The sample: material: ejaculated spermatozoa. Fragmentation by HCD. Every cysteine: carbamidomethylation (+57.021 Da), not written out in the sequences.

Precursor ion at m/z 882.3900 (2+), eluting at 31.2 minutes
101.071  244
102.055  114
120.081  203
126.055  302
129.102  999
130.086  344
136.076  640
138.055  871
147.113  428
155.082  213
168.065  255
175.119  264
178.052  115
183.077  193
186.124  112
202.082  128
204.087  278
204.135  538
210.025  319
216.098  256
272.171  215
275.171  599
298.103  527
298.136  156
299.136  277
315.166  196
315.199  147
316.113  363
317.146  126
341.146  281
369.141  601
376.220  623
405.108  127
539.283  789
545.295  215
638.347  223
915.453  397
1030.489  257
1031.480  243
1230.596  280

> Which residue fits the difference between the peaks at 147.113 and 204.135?
Delta = 57.022; match: glycine (G) (residue mass 57.021).

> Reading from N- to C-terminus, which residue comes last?
Lysine, written K.

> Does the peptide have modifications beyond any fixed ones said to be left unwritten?
Yes, modified as follows: oxidation on M5.

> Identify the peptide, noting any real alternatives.
- EADAM(ox)SLDGGYVYTAGK	0.99

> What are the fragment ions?
m/z 147.11: y1
m/z 204.14: y2
m/z 275.17: y3
m/z 376.22: y4
m/z 539.28: y5
m/z 638.35: y6
m/z 915.45: y9
m/z 1030.49: y10
m/z 1230.60: y12
m/z 316.11: b3
m/z 129.10: y1-H2O
m/z 130.09: y1-NH3
m/z 186.12: y2-H2O
m/z 183.08: b2-H2O
m/z 298.10: b3-H2O
m/z 369.14: b4-H2O
m/z 102.06: a1
m/z 136.08: imm. Y